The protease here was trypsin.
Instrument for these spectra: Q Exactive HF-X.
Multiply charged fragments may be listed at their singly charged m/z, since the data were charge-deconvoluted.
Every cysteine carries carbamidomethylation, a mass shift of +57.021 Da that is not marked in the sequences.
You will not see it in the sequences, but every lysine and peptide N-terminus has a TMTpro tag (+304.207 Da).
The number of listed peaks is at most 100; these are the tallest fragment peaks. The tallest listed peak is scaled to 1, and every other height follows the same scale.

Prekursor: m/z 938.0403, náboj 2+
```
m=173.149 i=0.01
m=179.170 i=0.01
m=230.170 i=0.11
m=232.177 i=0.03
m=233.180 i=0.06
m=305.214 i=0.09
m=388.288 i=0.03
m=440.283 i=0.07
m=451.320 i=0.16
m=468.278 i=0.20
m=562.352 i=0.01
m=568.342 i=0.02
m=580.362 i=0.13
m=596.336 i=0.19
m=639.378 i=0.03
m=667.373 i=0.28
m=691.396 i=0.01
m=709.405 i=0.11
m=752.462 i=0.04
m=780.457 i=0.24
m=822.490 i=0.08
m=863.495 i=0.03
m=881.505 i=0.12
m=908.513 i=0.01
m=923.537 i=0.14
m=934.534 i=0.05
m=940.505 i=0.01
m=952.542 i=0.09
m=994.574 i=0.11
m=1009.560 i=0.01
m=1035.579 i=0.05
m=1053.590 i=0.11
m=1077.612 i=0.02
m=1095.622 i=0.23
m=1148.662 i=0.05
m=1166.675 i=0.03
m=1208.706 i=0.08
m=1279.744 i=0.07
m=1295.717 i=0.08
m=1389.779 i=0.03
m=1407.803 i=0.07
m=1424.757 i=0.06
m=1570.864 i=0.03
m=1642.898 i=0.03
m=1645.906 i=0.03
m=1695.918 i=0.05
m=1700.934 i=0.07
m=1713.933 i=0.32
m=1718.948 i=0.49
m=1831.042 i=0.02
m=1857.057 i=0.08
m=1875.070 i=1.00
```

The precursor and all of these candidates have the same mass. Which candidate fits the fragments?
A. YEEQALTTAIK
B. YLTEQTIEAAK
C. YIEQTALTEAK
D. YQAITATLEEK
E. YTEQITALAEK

(D)
The b and y ions that match come to 4 for A, 4 for B, 4 for C, 20 for D and 6 for E.

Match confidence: 99%
Annotated peaks:
451.32 y1+
580.36 y2+
709.41 y3+
822.49 y4+
923.54 y5+
994.57 y6+
1095.62 y7+
1208.71 y8+
1279.74 y9+
1407.80 y10+
468.28 b1+
596.34 b2+
667.37 b3+
780.46 b4+
881.51 b5+
952.54 b6+
1053.59 b7+
1166.68 b8+
1295.72 b9+
1424.76 b10+
562.35 y2-H2O+
691.40 y3-H2O+
1077.61 y7-H2O+
1389.78 y10-H2O+
863.50 b5-H2O+
934.53 b6-H2O+
1035.58 b7-H2O+
1148.66 b8-H2O+
440.28 a1+
568.34 a2+
639.38 a3+
752.46 a4+
1875.07 precursor+
305.21 tag ion